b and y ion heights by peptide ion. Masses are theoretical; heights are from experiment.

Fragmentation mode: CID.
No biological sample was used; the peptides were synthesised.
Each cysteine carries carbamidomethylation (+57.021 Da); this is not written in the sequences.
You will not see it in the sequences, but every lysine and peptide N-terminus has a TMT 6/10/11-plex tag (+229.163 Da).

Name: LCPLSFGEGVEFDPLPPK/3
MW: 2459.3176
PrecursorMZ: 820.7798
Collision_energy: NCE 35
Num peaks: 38
237.168 2 y2^2
285.694 40 y3^2
342.236 3 y4^2
343.254 12 b1
376.276 42 y1
390.763 28 y5^2
448.276 6 y6^2
473.328 24 y2
503.285 10 b2
521.810 4 y7^2
570.381 100 y3
586.332 8 y8^2
600.338 3 b3
635.866 5 y9^2
664.377 6 y10^2
683.465 7 y4
713.422 13 b4
728.898 2 y11^2
757.409 9 y12^2
780.518 69 y5
800.454 43 b5
830.943 4 y13^2
874.459 2 y14^2
895.545 26 y6
931.001 1 y15^2
947.522 30 b6
979.527 5 y16^2
1004.544 3 b7
1042.613 21 y7
1059.543 4 y17^2
1133.586 11 b8
1171.656 4 y8
1190.608 5 b9
1289.676 19 b10
1418.719 6 b11
1565.787 3 b12
1680.814 14 b13
1890.951 14 b15

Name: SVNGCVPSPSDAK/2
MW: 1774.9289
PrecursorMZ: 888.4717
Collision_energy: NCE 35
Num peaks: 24
317.202 4 b1
376.276 8 y1
416.271 6 b2
447.313 56 y2
530.314 8 b3
562.340 4 y3
587.335 7 b4
649.372 1 y4
730.374 3 y12^2
746.425 31 y5
747.366 54 b5
833.457 7 y6
846.434 67 b6
930.509 100 y7
943.487 2 b7
1029.578 14 y8
1030.519 18 b8
1189.608 4 y9
1214.604 2 b10
1246.630 9 y10
1329.631 39 b11
1360.673 8 y11
1400.668 4 b12
1459.741 3 y12

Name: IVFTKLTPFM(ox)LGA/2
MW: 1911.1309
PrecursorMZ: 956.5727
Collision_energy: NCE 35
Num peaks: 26
343.254 10 b1
407.196 2 y4
442.323 10 b2
580.894 12 b6^2
589.391 8 b3
631.418 55 b7^2
651.317 27 y6
662.381 2 y10^2
679.944 1 b8^2
690.439 6 b4
735.915 1 y11^2
752.365 16 y7
753.478 42 b9^2
785.449 2 y12^2
826.996 73 b10^2
865.449 3 y8
883.538 63 b11^2
912.049 49 b12^2
1047.697 16 b5
1160.781 32 b6
1222.707 6 y9
1261.828 100 b7
1323.754 6 y10
1470.823 8 y11
1505.950 12 b9
1569.891 10 y12

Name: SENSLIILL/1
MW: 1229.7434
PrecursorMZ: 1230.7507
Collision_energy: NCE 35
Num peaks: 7
446.245 2 b2
560.288 4 b3
647.320 14 b4
760.404 45 b5
873.488 87 b6
986.572 100 b7
1099.656 85 b8

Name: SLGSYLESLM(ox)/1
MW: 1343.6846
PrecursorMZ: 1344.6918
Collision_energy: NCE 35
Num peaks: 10
430.286 4 b2
487.308 4 b3
574.340 11 b4
737.403 30 b5
850.487 42 b6
915.413 1 y8
979.530 100 b7
1028.497 3 y9
1066.562 69 b8
1179.646 85 b9

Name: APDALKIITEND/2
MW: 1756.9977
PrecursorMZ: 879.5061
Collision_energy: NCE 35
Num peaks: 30
248.088 1 y2
301.207 29 b1
377.130 4 y3
398.260 1 b2
478.178 5 y4
513.287 100 b3
527.837 36 b6^2
531.306 1 y7^2
584.324 68 b4
587.848 1 y8^2
591.262 4 y5
623.366 1 y9^2
640.921 95 b8^2
680.880 4 y10^2
691.445 51 b9^2
697.408 15 b5
704.346 6 y6
729.406 17 y11^2
755.966 92 b10^2
812.987 89 b11^2
1054.666 13 b6
1061.604 17 y7
1167.750 11 b7
1174.688 11 y8
1245.725 68 y9
1280.834 10 b8
1360.752 4 y10
1381.882 4 b9
1457.805 55 y11
1510.925 4 b10

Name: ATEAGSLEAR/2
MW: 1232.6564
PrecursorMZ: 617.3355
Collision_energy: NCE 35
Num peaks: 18
175.119 3 y1
246.156 61 y2
301.207 14 b1
375.199 6 y3
402.255 7 b2
488.283 4 y4
531.298 33 b3
575.315 6 y5
602.335 22 b4
632.336 9 y6
659.356 12 b5
703.373 37 y7
746.388 29 b6
832.416 13 y8
859.472 29 b7
933.464 26 y9
988.515 100 b8
1059.552 28 b9

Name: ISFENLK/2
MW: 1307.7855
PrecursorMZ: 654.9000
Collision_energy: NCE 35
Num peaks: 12
343.254 32 b1
376.276 26 y1
430.286 18 b2
489.360 13 y2
577.355 14 b3
603.403 40 y3
706.397 31 b4
732.445 20 y4
820.440 18 b5
879.514 21 y5
933.524 21 b6
966.546 100 y6